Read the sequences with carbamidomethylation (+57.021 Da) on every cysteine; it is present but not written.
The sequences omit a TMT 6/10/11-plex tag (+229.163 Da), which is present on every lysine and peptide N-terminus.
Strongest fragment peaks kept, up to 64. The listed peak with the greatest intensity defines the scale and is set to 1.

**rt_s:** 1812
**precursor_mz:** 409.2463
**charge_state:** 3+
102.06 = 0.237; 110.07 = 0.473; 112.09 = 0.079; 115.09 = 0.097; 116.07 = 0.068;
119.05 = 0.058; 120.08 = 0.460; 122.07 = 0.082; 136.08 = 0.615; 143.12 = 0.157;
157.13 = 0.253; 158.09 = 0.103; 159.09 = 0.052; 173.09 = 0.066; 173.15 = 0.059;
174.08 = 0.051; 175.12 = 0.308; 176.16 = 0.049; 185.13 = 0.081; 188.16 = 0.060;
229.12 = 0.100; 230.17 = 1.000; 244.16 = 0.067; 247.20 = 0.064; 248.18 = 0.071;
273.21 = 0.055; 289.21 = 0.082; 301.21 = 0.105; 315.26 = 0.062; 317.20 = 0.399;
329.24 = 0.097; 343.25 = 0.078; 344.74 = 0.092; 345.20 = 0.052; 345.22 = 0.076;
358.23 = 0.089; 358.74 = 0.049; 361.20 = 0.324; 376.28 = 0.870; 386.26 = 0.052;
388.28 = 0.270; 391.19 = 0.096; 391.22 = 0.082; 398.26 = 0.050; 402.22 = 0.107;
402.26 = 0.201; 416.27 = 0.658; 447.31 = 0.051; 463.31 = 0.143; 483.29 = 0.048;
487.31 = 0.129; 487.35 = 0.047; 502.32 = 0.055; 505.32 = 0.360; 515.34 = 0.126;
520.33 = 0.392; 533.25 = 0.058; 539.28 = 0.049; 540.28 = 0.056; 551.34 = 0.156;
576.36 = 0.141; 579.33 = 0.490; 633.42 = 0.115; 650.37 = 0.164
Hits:
1. SVYAAEK - 99%
PTMs: only the fixed ones | Molecular formula: C50[13C]8H94N10[15N]2O16 | Mass error: +4.1 ppm | Intensity explained: 51% | Bonds covered: 6 of 6 | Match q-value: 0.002 | Measured neutral mass: 1224.717 Da | Order taken from the database: none
Ion assignments: imm. E (102.06), imm. Y (136.08), cleaved tag (230.17), y2-18(2+) (244.16), a1 (289.21), b1 (317.20), y1 (376.28), a2 (388.28), b2-18 (398.26), b2 (416.27), y2-18 (487.31), y2 (505.32), a3 (551.34), y3 (576.36), b3 (579.33), b4 (650.37)

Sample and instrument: In terms of species, the sample is from Mus musculus. The sample: material: skeletal muscle. Proteolysis was carried out with trypsin. The instrument used was Q Exactive HF.